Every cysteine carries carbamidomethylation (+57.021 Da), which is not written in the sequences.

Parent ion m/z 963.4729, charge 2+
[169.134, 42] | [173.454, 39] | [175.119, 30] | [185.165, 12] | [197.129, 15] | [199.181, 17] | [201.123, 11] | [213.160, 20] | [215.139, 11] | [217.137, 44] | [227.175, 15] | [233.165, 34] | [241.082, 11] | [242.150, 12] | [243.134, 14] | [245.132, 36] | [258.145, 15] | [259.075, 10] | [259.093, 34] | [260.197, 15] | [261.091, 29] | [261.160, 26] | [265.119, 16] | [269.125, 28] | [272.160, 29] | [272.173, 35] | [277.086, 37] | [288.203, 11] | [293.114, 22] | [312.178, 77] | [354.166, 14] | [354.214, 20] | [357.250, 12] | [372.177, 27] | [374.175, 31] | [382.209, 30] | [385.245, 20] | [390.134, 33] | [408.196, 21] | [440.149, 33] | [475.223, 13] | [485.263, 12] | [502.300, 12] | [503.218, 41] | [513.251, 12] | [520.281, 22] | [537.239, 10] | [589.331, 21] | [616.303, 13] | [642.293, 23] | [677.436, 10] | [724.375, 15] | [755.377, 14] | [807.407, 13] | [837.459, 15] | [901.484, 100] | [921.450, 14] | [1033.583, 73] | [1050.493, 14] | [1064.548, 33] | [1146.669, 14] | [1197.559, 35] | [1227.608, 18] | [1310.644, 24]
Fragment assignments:
| m/z | ion |
|---|---|
| 502.30 | y4 |
| 589.33 | y5 |
| 807.41 | y7 |
| 921.45 | y8 |
| 1050.49 | y9 |
| 1197.56 | y10 |
| 1310.64 | y11 |
| 245.13 | b2 |
| 374.18 | b3 |
| 503.22 | b4 |
| 616.30 | b5 |
| 258.15 | y2-NH3 |
| 217.14 | a2 |
| 475.22 | a4 |
| 354.17 | int EEI-H2O |
| 372.18 | int EEI |
| 390.13 | int MEE |
| 485.26 | int EEII |
Top hit: LMEEIIFENSMSNLQK
Certainty: almost certain, 99%
Also possible: n/a
Elemental formula: C83H136N20O28S2; Theoretical neutral mass: 1924.9274 Da; Mass error: +2.0 ppm; Explained intensity: 26%; Bond coverage: 10 of 15; From protein: MORN repeat protein (HMPREF0397_2085, D5RFV0); Order taken from the database: L1-M2, S10-M11, N13-K16

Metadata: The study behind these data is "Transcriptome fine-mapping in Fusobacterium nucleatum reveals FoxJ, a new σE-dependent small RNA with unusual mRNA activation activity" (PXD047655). Sample from Fusobacterium nucleatum subsp. nucleatum ATCC 23726. Experimental condition: strain: ATCC 23726; material: cells; genome: NZ_CP028109.1. Cleaved with trypsin. Which instrument and fragmentation? Orbitrap Fusion and HCD.